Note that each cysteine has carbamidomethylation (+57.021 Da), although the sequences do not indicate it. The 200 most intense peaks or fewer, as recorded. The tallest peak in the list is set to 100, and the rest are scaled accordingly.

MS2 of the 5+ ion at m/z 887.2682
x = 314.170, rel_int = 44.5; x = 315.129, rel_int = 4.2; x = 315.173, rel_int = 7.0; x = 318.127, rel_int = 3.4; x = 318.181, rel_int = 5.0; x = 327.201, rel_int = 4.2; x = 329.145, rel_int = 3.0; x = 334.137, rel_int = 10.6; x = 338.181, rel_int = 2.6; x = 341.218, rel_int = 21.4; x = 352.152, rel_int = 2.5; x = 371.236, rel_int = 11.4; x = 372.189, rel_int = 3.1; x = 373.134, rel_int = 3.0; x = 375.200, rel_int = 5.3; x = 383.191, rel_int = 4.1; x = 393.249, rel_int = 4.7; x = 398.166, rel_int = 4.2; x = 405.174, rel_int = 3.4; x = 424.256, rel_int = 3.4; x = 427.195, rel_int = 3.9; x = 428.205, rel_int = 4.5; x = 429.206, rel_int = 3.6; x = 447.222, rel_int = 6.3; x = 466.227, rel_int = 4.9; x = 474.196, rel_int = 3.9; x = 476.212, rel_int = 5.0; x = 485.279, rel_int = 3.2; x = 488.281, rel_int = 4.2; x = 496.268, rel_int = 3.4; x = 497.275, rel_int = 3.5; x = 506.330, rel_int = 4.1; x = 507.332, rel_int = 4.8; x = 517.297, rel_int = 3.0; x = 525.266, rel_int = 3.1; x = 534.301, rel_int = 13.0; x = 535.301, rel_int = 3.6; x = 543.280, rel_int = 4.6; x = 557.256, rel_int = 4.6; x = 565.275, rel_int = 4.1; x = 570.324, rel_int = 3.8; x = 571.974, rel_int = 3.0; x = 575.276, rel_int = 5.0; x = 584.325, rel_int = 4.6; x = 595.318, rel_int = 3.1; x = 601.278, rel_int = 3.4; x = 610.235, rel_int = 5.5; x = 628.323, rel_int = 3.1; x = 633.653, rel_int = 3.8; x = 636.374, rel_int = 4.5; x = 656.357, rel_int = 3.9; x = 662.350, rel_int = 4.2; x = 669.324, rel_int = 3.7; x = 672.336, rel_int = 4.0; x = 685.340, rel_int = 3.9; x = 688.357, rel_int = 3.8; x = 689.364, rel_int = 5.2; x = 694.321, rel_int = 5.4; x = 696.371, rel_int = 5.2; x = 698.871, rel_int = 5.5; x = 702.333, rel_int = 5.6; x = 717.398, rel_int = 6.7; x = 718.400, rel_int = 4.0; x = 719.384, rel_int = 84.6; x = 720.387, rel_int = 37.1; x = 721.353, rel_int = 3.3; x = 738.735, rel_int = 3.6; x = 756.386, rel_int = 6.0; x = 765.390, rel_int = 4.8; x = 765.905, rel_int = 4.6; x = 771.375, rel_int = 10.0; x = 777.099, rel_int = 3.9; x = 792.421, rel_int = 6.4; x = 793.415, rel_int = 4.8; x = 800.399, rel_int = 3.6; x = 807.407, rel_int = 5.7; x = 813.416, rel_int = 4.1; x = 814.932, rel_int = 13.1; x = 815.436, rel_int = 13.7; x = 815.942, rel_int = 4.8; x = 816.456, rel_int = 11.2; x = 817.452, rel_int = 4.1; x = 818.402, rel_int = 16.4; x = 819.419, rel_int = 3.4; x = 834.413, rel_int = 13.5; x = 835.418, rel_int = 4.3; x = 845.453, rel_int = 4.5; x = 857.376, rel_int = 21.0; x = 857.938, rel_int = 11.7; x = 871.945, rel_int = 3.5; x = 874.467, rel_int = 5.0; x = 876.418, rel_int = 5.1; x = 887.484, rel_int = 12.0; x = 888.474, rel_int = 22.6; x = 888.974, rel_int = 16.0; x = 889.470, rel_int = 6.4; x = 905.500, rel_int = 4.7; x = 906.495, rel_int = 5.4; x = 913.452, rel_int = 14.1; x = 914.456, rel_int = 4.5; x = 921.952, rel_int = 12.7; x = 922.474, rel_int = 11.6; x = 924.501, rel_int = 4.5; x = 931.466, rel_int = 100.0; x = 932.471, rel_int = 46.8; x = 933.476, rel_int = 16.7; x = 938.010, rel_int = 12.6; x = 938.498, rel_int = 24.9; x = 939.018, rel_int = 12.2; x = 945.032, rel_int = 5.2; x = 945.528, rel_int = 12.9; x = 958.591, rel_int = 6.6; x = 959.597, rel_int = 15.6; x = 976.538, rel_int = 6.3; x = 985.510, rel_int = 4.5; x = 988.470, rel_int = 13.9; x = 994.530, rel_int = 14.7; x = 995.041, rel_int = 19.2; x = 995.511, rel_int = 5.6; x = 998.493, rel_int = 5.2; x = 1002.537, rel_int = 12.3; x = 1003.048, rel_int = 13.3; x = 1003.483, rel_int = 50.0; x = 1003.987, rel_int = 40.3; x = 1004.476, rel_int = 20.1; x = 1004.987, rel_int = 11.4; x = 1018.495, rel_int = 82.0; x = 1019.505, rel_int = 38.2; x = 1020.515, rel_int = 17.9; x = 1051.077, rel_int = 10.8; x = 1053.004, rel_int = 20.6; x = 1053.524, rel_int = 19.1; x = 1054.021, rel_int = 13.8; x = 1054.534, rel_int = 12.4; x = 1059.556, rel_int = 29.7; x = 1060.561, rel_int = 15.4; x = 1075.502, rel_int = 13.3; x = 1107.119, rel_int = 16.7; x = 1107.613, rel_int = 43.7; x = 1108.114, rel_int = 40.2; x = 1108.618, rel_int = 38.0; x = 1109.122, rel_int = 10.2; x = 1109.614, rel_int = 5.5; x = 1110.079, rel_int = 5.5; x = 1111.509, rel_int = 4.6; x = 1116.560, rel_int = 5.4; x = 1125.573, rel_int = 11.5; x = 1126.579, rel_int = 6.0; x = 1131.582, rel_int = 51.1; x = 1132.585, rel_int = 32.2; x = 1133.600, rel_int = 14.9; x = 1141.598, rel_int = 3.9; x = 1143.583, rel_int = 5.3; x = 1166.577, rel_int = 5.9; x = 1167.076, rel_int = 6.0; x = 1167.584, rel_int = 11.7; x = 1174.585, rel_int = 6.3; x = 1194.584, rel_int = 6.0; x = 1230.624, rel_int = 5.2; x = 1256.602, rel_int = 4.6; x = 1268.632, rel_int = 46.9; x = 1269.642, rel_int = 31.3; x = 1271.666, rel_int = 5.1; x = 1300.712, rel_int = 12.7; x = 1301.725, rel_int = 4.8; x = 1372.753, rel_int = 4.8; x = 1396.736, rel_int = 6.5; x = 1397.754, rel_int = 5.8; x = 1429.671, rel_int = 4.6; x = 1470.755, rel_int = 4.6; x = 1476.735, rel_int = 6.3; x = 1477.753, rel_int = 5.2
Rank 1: VFAENKEIQKLAEQFVLLNLVYETTDKHLSPDGQYVPR
Reliability: very high
Other candidates: none found
Modifications: none
Precursor error: -1.5 ppm
Explained intensity: 56%
Bonds covered: 24 of 37
Precursor neutral mass: 4431.305 Da
Matched peaks: y8 at 931.466, y6 at 719.384, y9 at 1018.495, y10 at 1131.582, y17^2+ at 1003.483, y11 at 1268.632, y8 13C at 932.471, int. LAE at 314.170, y17^2+ 13C at 1003.987, y9 13C at 1019.505, y6 13C at 720.387, y10 13C at 1132.585, y11 13C at 1269.642, b9 at 1059.556, int. LLN at 341.218, y18^2+ at 1053.004, y9 13C2 at 1020.515, y8 13C2 at 933.476, b7 at 818.402, b9 13C at 1060.561, b17^2+ at 994.530, y8-18 at 913.452, b14^2+ 13C at 815.436, y7 at 834.413, b14^2+ at 814.932, y4 at 534.301, b11 at 1300.712, y16^2+ at 921.952, b16^2+ at 938.010, y20^2+ 13C2 at 1167.584, y3 at 371.236, b18^2+ at 1051.077, int. LAE 13C at 315.173, y12 at 1396.736, b4 at 447.222, y20^2+ 13C at 1167.076, y13^2+ at 756.386, y20^2+ at 1166.577, y12^2+ at 698.871, int. QFV at 375.200, b6 at 689.364, b3 at 318.181, int. AEQF at 476.212, y8^2+ at 466.227, b11 13C at 1301.725, b14^2+ 13C2 at 815.942, y8-18 13C at 914.456, y7 13C at 835.418, y5 at 662.350, int. AEN at 315.129, int. NLV at 327.201, int. PDGQ at 398.166, b6-17 at 672.336, y17^3+ at 669.324, b7-18 at 800.399, y4 13C at 535.301, int. TTD at 318.127, int. EQF at 405.174, int. ENK at 372.189, int. AEQ at 329.145, int. HLS at 338.181

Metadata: The sample material stems from Homo sapiens. Experimental condition: material: colon mucosa biopsy; clinical group: rheumatoid arthritis, gastrointestinal healthy; method: label-free LC-MS/MS, Q Exactive Plus, positive DDA. Proteins were digested with trypsin. The fragments were produced by HCD.